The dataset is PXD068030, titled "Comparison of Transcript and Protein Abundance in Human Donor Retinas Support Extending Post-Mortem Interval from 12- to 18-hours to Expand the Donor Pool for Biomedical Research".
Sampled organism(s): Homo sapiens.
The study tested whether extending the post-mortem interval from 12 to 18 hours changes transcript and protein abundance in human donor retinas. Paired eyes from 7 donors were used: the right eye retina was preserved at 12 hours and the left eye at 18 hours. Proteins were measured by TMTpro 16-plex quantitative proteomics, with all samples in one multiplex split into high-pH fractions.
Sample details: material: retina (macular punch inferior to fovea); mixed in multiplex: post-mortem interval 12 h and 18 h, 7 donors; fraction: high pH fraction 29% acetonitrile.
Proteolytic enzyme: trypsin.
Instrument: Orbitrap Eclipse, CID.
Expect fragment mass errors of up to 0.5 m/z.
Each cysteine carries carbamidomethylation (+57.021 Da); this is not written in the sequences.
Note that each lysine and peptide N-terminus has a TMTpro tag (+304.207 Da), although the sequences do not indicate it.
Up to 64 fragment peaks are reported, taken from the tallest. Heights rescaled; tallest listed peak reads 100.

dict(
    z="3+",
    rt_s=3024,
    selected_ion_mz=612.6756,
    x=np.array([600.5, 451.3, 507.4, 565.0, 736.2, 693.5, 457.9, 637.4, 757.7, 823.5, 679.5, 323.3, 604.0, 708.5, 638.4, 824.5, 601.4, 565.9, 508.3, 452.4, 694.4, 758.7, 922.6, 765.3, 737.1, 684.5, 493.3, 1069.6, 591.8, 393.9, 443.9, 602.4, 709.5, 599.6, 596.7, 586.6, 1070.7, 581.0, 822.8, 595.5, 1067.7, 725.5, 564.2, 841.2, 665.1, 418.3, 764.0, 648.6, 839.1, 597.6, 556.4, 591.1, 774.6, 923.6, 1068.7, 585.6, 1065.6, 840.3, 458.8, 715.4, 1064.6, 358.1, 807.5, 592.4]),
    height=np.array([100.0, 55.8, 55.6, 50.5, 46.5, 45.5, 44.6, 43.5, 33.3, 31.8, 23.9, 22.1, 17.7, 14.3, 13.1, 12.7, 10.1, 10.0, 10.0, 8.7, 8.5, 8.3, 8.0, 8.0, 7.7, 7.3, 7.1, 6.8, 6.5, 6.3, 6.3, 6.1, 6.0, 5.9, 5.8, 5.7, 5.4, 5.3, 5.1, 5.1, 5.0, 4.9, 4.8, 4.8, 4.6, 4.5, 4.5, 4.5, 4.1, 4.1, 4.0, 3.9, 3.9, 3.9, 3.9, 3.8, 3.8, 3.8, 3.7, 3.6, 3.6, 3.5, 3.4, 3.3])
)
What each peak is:
mz,ion
451.3,y1
637.4,y2
708.5,y3
823.5,y4
922.6,y5
715.4,b4
393.9,b5++
457.9,b6++
507.4,b7++
565.0,b8++
600.5,b9++
693.5,b10++
452.4,y1 isotope
638.4,y2 isotope
709.5,y3 isotope
824.5,y4 isotope
923.6,y5 isotope
Best hit: AHAMAQVDAWK
How sure: almost certain, 99%
Molecular formula: C70[13C]14H132N18[15N]4O21S | Share of listed intensity explained: 57% | Bond coverage: 7 of 10 | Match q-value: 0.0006 | Observed mass: 1835.005 Da | Residues the ladder does not order: A1-M4